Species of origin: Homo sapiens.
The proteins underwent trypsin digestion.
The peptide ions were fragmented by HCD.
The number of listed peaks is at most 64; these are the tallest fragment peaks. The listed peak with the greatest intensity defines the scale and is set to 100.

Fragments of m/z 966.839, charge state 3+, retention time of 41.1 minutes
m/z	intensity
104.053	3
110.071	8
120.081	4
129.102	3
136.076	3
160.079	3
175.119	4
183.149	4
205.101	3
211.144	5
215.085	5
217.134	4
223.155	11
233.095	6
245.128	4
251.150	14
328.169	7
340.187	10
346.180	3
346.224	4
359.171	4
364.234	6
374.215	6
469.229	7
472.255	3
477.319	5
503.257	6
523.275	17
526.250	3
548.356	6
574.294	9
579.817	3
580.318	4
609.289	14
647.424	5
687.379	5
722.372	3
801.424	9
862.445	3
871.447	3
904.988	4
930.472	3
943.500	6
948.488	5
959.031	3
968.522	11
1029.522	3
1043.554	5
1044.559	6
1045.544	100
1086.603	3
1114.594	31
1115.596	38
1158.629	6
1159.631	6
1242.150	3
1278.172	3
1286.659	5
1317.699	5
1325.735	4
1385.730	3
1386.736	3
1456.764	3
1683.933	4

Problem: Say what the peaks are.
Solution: {"175.119": "y(1)+", "374.215": "y(3)+", "503.257": "y(4)+", "574.294": "y(5)+", "687.379": "y(6)+", "801.424": "y(7)+", "948.488": "y(8)+", "1045.544": "y(9)+", "523.275": "y(9)++", "1158.629": "y(10)+", "579.817": "y(10)++", "233.095": "b(2)+", "346.180": "b(3)+", "930.472": "b(8)+", "1043.554": "b(9)+", "1114.594": "b(10)+", "215.085": "b(2)-H2O+", "328.169": "b(3)-H2O+", "205.101": "a(2)+", "1086.603": "a(10)+", "183.149": "int. PL-CO", "211.144": "int. PL", "217.134": "int. PF-CO", "245.128": "int. PF", "340.187": "int. PLE", "359.171": "int. PFN", "469.229": "int. PLEE", "472.255": "int. LPFN", "526.250": "int. PLEEG", "104.053": "imm. M", "120.081": "imm. F", "580.318": "y(10)++ M+1", "1044.559": "b(9)+ M+1", "1115.596": "b(10)+ M+1", "1159.631": "y(10)+ M+1"}

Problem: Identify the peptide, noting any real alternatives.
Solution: {"MTLADIERIAPLEEGTLPFNLAEAQR": "99%"}

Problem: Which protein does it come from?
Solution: Electrogenic aspartate/glutamate antiporter SLC25A13, mitochondrial (SLC25A13, Q9UJS0), residues 285 to 310.